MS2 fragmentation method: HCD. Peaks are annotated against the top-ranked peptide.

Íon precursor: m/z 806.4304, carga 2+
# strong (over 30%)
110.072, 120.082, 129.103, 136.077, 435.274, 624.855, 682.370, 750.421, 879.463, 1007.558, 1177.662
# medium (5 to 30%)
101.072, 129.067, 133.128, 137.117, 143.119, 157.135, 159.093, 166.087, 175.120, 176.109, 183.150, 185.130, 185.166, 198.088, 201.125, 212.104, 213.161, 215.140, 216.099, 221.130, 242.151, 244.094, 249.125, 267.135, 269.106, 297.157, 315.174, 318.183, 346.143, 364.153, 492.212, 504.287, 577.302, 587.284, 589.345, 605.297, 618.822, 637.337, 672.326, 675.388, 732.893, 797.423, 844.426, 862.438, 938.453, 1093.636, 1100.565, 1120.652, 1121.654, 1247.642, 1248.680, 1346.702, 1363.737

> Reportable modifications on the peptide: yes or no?
No, none to report.

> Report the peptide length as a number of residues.
It contains 14 residues.

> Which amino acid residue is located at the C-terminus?
R, arginine.

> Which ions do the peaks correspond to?
y1 +R at 175.120 | y3 +FL at 435.274 | y5 +SD at 637.337 | y6 +L at 750.421 | y7 +E at 879.463 | y8 +K at 1007.558 | y8^2 at 504.287 | y9 +L at 1120.652 | y10 +G at 1177.662 | y11^2 +A at 624.855 | y12 +D at 1363.737 | y12^2 at 682.370 | y13^2 +T at 732.893 | b2 +FT at 249.125 | b3 +D at 364.153 | b5 +AG at 492.212 | b6 +L at 605.297 | b8 +KE at 862.438 | y12-NH3 at 1346.702 | b3-H2O at 346.143 | b6-H2O at 587.284 | b8-H2O at 844.426 | a2 at 221.130 | a6 at 577.302 | precursor-H2O^2 at 797.423 | internal-AG-CO at 101.072 | internal-AG at 129.067 | internal-LS at 201.125 | internal-AGL at 242.151 | internal-DAG at 244.094 | imm F at 120.082 | y9+i at 1121.654

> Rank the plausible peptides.
FTDAGLKELSDFLR
Assignment confidence: very high